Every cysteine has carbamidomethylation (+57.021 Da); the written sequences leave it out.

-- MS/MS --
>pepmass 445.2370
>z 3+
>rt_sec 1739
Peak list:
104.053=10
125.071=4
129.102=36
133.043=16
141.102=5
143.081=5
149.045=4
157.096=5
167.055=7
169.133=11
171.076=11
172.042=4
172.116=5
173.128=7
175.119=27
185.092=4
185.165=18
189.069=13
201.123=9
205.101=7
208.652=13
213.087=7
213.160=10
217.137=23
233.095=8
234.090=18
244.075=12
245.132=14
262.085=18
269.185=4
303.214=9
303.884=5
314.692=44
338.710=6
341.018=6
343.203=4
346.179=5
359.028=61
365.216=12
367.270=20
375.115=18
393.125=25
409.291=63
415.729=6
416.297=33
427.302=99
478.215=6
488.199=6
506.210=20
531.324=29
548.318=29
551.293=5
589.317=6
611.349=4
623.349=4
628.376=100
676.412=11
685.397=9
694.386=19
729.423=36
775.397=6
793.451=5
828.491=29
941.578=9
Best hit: CTMLVTPDLKR (0.99)
Modifications: only the fixed ones
Molecular formula: C56H100N16O17S2
Backbone bonds with an ion: 9 of 10
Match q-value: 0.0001
Source protein: Myomesin-2 (MYOM2, P54296)
Position in protein: 299-309
Species: Homo sapiens
Observed mass: 1332.689 Da
Residues whose order the peaks leave open: C1-T2
Annotated peaks: 104.053 -> imm. M; 133.043 -> a1; 173.128 -> internal VT-CO; 175.119 -> y1; 185.092 -> internal PD-CO; 185.165 -> internal LV-CO; 201.123 -> internal VT; 205.101 -> internal TM-CO; 208.652 -> y3++; 213.087 -> internal PD; 213.160 -> internal LV; 217.137 -> internal ML-CO; 233.095 -> internal TM; 234.090 -> a2; 244.075 -> b2-H2O; 245.132 -> internal ML; 262.085 -> b2; 303.214 -> y2; 314.692 -> y5++; 346.179 -> internal TML; 365.216 -> y6++; 375.115 -> b3-H2O; 393.125 -> b3; 416.297 -> y3; 478.215 -> a4; 488.199 -> b4-H2O; 506.210 -> b4; 531.324 -> y4; 611.349 -> y5-NH3; 628.376 -> y5; 729.423 -> y6; 828.491 -> y7; 941.578 -> y8

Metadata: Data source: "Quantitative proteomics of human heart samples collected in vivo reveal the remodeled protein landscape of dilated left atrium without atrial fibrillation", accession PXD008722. Organism(s): Homo sapiens. Protease: trypsin. Peptides were fragmented with HCD and the spectra were recorded on Q Exactive.